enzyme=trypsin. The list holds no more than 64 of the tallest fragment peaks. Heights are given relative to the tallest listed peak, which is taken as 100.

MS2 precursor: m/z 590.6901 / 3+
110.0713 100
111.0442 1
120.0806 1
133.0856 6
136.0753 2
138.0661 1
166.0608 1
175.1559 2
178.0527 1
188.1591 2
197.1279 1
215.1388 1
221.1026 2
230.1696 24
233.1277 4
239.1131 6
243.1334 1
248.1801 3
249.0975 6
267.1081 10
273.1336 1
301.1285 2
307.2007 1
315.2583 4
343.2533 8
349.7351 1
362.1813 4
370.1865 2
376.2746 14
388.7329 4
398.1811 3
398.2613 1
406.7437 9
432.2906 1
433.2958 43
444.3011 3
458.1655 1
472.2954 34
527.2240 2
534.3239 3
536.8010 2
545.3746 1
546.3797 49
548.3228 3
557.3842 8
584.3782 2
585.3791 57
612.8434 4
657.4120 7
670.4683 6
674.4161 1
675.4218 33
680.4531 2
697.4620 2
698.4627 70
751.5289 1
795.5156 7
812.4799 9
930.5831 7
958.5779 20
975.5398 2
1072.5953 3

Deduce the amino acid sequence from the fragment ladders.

The precursor m/z of 590.6901 at charge 3+ translates to a neutral mass of 1769.048 Da.

y ions: C-terminus first, starting mass water plus a proton (19.018):
y1 376.2746: +357.2568 = K(+229.16)
y2 433.2958: +57.0212 = G
y3 546.3797: +113.0839 = L/I
y4 675.4218: +129.0421 = E
y5 812.4799: +137.0581 = H
y6 975.5398: +163.0599 = Y
y7 1072.5953: +97.0555 = P
Taking the last y ion from MH+ leaves 697.46 = a gap (residues unknown)

Starting from a proton (1.007), the b series reads from the N-terminus:
b1 343.2533: +342.2460 = L/I with the terminal +229.16
b2 472.2954: +129.0421 = E
b3 585.3791: +113.0837 = L/I
b4 698.4627: +113.0836 = L/I
b5 795.5156: +97.0529 = P
b6 958.5779: +163.0623 = Y

Peptide: [TMT6plex]-IELLPYHELGK[TMT6plex] | calculated mass: 1769.049 Da. Note that the steps do not separate L from I.

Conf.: 0.99
Ions assigned:
imm. H 110.07
b4 698.46
b3 585.38
y3 546.38
y2 433.30
b2 472.30
y4 675.42
tag ion 230.17
b6 958.58
y1 376.27
internal HE 267.11
y5 812.48
y5++ 406.74
a3 557.38
b1 343.25
b5 795.52
a6 930.58
y4-H2O 657.41
internal HE-CO 239.11
internal HE-H2O 249.10
a4 670.47
a1 315.26
b8++ 612.84
b7++ 548.32
a2 444.30
internal PYH 398.18
y7 1072.60
imm. Y 136.08
internal PYHE 527.22
y6 975.54
internal YH 301.13
y7++ 536.80
b4-H2O 680.45
internal YH-CO 273.13
internal EL-CO 215.14
internal EL 243.13